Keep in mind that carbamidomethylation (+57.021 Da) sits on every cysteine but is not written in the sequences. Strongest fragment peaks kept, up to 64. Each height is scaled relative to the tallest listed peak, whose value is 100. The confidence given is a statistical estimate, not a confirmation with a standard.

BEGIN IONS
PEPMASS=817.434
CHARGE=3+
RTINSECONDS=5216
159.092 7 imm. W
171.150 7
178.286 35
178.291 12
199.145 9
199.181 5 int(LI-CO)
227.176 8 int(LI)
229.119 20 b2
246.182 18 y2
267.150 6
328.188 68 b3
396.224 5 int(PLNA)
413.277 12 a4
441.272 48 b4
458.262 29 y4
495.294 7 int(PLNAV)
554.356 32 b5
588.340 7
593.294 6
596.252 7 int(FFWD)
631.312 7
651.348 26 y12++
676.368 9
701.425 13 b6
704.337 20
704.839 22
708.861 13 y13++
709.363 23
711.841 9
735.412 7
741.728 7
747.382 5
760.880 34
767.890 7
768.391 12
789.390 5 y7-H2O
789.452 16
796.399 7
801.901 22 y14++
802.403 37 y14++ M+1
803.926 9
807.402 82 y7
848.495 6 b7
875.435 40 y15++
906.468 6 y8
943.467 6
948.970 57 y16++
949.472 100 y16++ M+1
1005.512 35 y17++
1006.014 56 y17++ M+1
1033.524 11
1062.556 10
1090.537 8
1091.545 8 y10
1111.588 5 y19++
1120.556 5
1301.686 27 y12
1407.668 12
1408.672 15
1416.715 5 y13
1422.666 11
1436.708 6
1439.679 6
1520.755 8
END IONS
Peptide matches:
1. IDVLIFFWDPLNAVPHDPDVK - 99%
Modifications: none
Molecular formula: C118H172N26O31
Calculated mass: 2449.2682 Da
Bond coverage: 13 of 20
Protein's organism: Escherichia coli
Precursor neutral mass: 2449.280 Da

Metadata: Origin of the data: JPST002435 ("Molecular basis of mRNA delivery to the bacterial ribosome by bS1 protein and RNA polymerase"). The specimen is from Escherichia coli. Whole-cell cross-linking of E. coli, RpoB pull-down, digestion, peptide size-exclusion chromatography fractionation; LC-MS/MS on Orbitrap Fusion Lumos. Sample conditions: fraction: peptide SEC fraction 6. Proteolysis: trypsin. Spectra were recorded on Orbitrap Fusion Lumos using HCD fragmentation.